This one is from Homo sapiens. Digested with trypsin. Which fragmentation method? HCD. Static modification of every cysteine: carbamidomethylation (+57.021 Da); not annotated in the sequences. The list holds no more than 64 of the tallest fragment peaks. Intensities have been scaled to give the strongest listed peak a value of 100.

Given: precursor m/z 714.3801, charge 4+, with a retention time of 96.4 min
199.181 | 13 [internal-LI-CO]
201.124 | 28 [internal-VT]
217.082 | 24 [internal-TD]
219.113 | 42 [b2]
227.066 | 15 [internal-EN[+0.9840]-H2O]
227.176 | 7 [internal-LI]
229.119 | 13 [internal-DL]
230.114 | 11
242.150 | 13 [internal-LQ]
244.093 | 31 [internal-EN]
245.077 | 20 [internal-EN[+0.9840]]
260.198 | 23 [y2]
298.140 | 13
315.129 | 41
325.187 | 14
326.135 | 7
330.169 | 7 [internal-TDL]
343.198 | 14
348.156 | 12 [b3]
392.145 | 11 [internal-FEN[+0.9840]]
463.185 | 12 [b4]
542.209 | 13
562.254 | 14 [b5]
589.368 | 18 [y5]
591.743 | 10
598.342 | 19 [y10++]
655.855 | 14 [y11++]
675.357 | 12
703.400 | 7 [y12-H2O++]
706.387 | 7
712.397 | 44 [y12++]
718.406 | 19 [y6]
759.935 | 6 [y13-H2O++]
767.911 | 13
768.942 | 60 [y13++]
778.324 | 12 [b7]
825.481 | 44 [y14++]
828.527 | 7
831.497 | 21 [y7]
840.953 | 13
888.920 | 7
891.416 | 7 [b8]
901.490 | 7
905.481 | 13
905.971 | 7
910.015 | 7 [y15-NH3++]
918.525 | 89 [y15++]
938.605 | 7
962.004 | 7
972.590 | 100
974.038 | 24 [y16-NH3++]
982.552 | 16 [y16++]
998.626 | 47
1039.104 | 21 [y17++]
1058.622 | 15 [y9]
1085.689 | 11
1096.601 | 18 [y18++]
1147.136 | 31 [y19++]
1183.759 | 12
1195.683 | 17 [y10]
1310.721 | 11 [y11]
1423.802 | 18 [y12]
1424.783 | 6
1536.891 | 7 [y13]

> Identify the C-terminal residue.
Lysine (K).

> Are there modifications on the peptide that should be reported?
Yes, deamidation on N4.

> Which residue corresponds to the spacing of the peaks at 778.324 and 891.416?
The residue mass of leucine or isoleucine (L/I) is 113.084, which matches the gap of 113.092.

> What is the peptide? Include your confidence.
AFEN[+0.9840]VTDLQWLILDHNLLENSKIK - very high